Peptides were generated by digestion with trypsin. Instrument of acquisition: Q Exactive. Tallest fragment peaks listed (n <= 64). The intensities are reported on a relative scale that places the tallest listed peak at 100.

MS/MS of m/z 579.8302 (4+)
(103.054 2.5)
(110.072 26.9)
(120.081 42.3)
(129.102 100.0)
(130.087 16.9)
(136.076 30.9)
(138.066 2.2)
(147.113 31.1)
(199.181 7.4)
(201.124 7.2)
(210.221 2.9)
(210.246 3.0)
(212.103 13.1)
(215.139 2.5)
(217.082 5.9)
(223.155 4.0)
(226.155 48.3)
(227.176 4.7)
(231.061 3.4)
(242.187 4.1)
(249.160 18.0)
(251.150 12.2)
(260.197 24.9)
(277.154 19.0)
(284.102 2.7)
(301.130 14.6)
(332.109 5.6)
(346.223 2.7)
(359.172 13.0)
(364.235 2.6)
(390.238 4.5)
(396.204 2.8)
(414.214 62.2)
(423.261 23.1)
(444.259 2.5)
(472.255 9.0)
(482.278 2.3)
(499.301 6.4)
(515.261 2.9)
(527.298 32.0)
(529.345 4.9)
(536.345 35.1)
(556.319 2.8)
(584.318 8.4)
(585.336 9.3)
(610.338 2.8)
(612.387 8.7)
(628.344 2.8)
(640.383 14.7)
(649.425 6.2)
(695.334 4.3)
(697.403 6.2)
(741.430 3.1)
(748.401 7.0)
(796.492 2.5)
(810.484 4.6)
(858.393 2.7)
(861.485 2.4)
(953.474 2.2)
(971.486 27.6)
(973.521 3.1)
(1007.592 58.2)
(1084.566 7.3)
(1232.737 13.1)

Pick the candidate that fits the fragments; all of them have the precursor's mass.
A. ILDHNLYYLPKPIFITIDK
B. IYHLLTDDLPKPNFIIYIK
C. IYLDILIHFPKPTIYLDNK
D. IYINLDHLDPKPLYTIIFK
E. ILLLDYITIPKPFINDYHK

Choose B, IYHLLTDDLPKPNFIIYIK. For the b and y ions, the match counts are 2 for A, 15 for B, 3 for C, 3 for D and 2 for E.

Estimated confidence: high, 99%
Ions assigned: 110.072 Imm-H | 120.081 Imm-F | 129.102 y1-H2O | 130.087 y1-NH3 | 136.076 Imm-Y | 147.113 y1 | 199.181 internal-LL-CO | 212.103 internal-PN | 215.139 internal-LT | 217.082 internal-TD | 223.155 internal-HL-CO | 226.155 internal-PK | 227.176 internal-LL | 231.061 internal-DD | 242.187 y2-H2O | 249.160 a2 | 251.150 internal-HL | 260.197 y2 | 277.154 b2 | 301.130 internal-YH | 332.109 internal-TDD | 359.172 internal-PNF | 364.235 internal-HLL | 390.238 y6-NH3++ | 396.204 b3-H2O | 414.214 b3 | 423.261 y3 | 472.255 internal-PNFI | 499.301 a4 | 527.298 b4 | 536.345 y4 | 584.318 internal-PKPNF | 585.336 internal-PNFII | 612.387 a5 | 640.383 b5 | 649.425 y5 | 697.403 internal-PKPNFI | 741.430 b6 | 748.401 internal-PNFIIY | 796.492 y6 | 953.474 b8-H2O | 971.486 b8 | 1007.592 y8 | 1084.566 b9 | 1232.737 y10